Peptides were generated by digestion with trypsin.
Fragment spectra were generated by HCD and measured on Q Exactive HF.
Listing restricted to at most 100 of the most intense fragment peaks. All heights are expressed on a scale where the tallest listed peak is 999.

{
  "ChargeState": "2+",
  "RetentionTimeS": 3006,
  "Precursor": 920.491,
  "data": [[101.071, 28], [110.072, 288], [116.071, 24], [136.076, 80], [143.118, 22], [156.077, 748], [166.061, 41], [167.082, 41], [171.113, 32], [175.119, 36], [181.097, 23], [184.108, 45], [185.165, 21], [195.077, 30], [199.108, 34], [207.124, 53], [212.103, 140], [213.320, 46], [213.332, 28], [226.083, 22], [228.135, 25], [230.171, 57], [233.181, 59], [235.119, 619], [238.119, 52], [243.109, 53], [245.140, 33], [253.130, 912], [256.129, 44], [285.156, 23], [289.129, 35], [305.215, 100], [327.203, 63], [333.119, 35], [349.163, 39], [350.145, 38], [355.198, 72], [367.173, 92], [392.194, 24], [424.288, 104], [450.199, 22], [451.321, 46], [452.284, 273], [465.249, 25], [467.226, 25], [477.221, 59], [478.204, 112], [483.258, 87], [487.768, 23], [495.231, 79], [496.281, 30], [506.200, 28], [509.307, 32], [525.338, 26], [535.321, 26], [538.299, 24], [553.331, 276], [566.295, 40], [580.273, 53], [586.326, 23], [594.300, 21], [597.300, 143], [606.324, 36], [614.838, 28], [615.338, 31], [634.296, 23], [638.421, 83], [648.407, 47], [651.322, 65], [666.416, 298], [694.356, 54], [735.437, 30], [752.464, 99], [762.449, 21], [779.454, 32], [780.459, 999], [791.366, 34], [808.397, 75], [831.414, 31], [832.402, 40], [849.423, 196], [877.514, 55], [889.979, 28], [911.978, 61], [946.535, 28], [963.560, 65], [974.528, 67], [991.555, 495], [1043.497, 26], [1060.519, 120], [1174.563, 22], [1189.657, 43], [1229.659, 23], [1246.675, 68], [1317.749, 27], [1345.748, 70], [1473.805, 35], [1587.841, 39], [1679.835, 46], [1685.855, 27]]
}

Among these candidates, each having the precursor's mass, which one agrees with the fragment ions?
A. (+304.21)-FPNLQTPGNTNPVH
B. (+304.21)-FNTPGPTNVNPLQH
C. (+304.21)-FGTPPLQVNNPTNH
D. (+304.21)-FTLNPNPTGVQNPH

Answer: D

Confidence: 0.99
Peak annotations:
  101.07 Imm-Q
  110.07 Imm-H
  156.08 y1
  171.11 int. PT-CO
  181.10 int. PT-H2O
  184.11 int. NP-CO
  199.11 int. PT
  212.10 int. NP
  228.14 int. LN
  235.12 y2-H2O
  238.12 int. PTG-H2O
  243.11 int. QN
  253.13 y2
  256.13 int. PTG
  285.16 int. GVQ
  305.22 whole tag
  349.16 y3-H2O
  350.15 y3-NH3
  355.20 int. PTGV
  367.17 y3
  424.29 a1
  452.28 b1
  467.23 int. PNPTG
  477.22 y4-H2O
  478.20 y4-NH3
  483.26 int. PTGVQ
  495.23 y4
  525.34 a2
  535.32 b2-H2O
  553.33 b2
  566.30 int. PNPTGV
  594.30 y5
  597.30 int. PTGVQN
  634.30 y6-NH3
  638.42 a3
  648.41 b3-H2O
  651.32 y6
  666.42 b3
  752.46 a4
  762.45 b4-H2O
  780.46 b4
  831.41 y8-H2O
  832.40 y8-NH3
  849.42 y8
  877.51 b5
  911.98 p-NH3^2+
  963.56 a6
  974.53 b6-NH3
  991.56 b6
  1043.50 y10-NH3
  1060.52 y10
  1174.56 y11
  1189.66 b8
  1229.66 b9-NH3
  1246.68 b9
  1317.75 a10
  1345.75 b10
  1473.81 b11
  1587.84 b12